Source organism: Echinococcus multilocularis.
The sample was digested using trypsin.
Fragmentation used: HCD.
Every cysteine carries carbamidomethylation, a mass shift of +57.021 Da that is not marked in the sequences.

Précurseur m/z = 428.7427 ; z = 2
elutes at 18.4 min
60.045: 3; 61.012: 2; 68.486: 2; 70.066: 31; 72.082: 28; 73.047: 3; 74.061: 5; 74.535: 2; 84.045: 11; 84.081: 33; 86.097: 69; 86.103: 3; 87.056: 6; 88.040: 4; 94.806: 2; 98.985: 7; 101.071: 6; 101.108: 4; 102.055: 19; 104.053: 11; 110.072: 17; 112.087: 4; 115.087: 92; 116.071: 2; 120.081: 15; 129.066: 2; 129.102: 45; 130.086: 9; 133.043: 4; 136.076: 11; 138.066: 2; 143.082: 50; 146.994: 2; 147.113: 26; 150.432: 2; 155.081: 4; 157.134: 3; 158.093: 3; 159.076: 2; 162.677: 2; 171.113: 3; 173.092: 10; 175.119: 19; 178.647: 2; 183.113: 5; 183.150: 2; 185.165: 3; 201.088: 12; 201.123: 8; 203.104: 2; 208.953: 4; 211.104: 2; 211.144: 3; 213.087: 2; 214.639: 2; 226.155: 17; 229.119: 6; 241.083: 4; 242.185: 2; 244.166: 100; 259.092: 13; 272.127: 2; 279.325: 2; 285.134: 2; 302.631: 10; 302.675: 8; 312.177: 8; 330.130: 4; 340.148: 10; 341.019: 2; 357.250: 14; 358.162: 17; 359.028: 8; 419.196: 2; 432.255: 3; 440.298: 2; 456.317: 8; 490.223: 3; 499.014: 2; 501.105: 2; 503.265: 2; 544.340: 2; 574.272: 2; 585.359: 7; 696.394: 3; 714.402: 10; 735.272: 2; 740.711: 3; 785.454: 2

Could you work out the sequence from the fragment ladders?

The 2+ precursor ion, m/z 428.7427, has neutral mass 855.471 Da.

y series (read from the C-terminus; start 19.018, water plus a proton):
y1 147.113: +128.095 = K
y2 244.166: +97.053 = P
y3 357.250: +113.084 = L/I
y4 456.317: +99.067 = V
y5 585.359: +129.042 = E
y6 714.402: +129.043 = E
y7 785.454: +71.052 = A
From the final y ion to the full peptide (MH+): 71.02 = A

b series, reading in from the N-terminus, initial value a proton (1.007):
b2 143.082: +142.075 = perhaps A + A
b3 272.127: +129.045 = E

The matching sequence is AAEEVLPK, which has a calculated mass of 855.470 Da. Note that the steps do not separate L from I.

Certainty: very strong, 99%
Explained peaks: 147.113 is y1, 244.166 is y2, 357.250 is y3, 456.317 is y4, 585.359 is y5, 714.402 is y6, 785.454 is y7, 143.082 is b2, 272.127 is b3, 129.102 is y1-H2O, 130.086 is y1-NH3, 226.155 is y2-H2O, 696.394 is y6-H2O, 115.087 is a2, 173.092 is int. AE-CO, 183.150 is int. LP-CO, 201.088 is int. AE, 201.123 is int. EV-CO, 211.144 is int. LP, 229.119 is int. EV, 241.083 is int. EE-H2O, 259.092 is int. EE, 330.130 is int. AEE, 340.148 is int. EEV-H2O, 358.162 is int. EEV, 70.066 is imm(P), 72.082 is imm(V), 84.045 is imm(E-H2O), 84.081 is imm(K-NH3), 86.097 is imm(L/I), 101.108 is imm(K), 102.055 is imm(E)